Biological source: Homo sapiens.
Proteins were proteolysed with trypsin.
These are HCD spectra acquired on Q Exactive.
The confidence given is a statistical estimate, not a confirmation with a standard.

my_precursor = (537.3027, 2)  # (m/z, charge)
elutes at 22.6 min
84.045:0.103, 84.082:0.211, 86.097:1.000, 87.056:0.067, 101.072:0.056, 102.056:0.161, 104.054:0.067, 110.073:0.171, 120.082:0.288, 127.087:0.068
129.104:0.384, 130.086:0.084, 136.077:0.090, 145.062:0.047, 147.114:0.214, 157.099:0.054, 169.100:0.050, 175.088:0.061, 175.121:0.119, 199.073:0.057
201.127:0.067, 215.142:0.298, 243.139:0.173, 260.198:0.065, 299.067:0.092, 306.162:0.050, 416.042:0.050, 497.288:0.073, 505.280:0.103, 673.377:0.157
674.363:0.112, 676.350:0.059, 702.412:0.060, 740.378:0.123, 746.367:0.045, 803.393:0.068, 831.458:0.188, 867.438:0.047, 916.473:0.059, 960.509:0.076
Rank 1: LEENTNILK - about even; IEELNQSLK - less likely; LEEIEAKNK - less likely
Neutral mass: 1072.591 Da
Identified fragments (top candidate): 84.045 -> imm(E-H2O); 84.082 -> imm(K-NH3); 86.097 -> imm(L/I); 87.056 -> imm(N); 102.056 -> imm(E); 129.104 -> y1-H2O; 130.086 -> y1-NH3; 147.114 -> y1; 215.142 -> a2; 243.139 -> b2; 260.198 -> y2; 702.412 -> y6; 831.458 -> y7; 960.509 -> y8